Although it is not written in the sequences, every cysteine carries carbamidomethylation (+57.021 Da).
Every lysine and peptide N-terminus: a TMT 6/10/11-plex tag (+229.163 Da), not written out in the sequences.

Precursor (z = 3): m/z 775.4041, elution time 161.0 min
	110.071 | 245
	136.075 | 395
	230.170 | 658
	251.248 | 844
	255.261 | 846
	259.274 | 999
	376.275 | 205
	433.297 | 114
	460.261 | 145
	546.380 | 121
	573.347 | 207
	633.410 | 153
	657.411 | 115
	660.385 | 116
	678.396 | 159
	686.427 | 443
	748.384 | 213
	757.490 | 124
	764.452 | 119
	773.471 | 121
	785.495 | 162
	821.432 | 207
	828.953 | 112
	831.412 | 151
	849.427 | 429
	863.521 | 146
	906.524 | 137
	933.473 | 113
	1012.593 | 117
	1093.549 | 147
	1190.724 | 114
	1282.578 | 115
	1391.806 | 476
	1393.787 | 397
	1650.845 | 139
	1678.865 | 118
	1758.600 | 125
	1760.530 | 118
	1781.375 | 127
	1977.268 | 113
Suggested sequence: GPYNSTPFYNYLSGTGK - high
Modifications: only the fixed ones; Molecular formula: C102[13C]8H160N22[15N]2O31; Mass error: +0.6 ppm; Share of listed intensity explained: 29%; Protein: Uncharacterized protein (MGAL_10B034925, A0A8B6FB62); Neutral mass: 2323.190 Da; Residues whose order the peaks leave open: G1-S5, P7-F8, Y9-L12, S13-T15
Peaks accounted for:
	110.071 | 245 "none"
	136.075 | 395 "Imm-Y"
	230.170 | 658 "whole tag"
	251.248 | 844 "none"
	255.261 | 846 "none"
	259.274 | 999 "none"
	376.275 | 205 "y1"
	433.297 | 114 "y2"
	460.261 | 145 "none"
	546.380 | 121 "none"
	573.347 | 207 "none"
	633.410 | 153 "none"
	657.411 | 115 "none"
	660.385 | 116 "y5-H2O"
	678.396 | 159 "y5"
	686.427 | 443 "none"
	748.384 | 213 "b5"
	757.490 | 124 "none"
	764.452 | 119 "none"
	773.471 | 121 "y6-H2O"
	785.495 | 162 "none"
	821.432 | 207 "a6"
	828.953 | 112 "none"
	831.412 | 151 "b6-H2O"
	849.427 | 429 "b6"
	863.521 | 146 "none"
	906.524 | 137 "none"
	933.473 | 113 "none"
	1012.593 | 117 "none"
	1093.549 | 147 "b8"
	1190.724 | 114 "none"
	1282.578 | 115 "none"
	1391.806 | 476 "none"
	1393.787 | 397 "none"
	1650.845 | 139 "none"
	1678.865 | 118 "none"
	1758.600 | 125 "none"
	1760.530 | 118 "none"
	1781.375 | 127 "none"
	1977.268 | 113 "none"

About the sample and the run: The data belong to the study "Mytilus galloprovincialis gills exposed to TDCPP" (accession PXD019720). Taxon: Mytilus galloprovincialis. Proteins were subjected to digestion with trypsin. The mass spectrometer was LTQ Orbitrap Elite.